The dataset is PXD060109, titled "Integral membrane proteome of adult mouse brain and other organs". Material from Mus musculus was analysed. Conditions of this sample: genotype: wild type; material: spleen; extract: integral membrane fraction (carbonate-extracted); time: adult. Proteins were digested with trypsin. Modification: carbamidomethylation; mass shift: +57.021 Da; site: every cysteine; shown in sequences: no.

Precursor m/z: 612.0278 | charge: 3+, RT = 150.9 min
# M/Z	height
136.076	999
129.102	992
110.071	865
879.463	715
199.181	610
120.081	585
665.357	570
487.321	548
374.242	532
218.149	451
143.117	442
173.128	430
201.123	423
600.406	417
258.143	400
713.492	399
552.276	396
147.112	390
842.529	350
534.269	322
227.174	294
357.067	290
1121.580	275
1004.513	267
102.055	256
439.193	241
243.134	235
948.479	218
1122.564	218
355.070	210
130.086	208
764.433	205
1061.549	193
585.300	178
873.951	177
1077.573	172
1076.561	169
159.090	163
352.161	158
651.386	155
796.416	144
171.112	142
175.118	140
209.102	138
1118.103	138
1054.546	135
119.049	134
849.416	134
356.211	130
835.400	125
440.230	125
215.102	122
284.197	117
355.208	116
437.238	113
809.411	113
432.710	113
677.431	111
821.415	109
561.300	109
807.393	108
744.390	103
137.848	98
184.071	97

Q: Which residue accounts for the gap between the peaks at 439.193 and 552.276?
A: Gap: 113.083 | Match: leucine or isoleucine (L/I) | Residue mass: 113.084

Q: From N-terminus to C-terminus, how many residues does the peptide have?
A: 17 residues in total.

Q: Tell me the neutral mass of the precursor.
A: 1833.062 Da, where the mass equals 3 times (m/z − 1.00728).

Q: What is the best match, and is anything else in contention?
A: DVHSLLVDLELLLGVAK (confident, 99%)

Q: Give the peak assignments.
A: y1 (147.112) | y2 (218.149) | y4 (374.242) | y5 (487.321) | y6 (600.406) | y7 (713.492) | y8 (842.529) | b2 (215.102) | b3 (352.161) | b4 (439.193) | b5 (552.276) | b6 (665.357) | b7 (764.433) | b8 (879.463) | b8++ (440.230) | b10 (1121.580) | b10++ (561.300) | y1-H2O (129.102) | y1-NH3 (130.086) | y2-NH3 (201.123) | b5-H2O (534.269) | internal-LG-CO (143.117) | internal-LG (171.112) | internal-LL-CO (199.181) | internal-LL (227.174) | internal-LE (243.134) | internal-LLG (284.197) | imm(E) (102.055) | imm(H) (110.071)

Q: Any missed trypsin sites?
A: Missed cleavages: none.

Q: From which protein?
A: Alpha-mannosidase 2C1 (Man2c1, Q91W89), residues 183 to 199.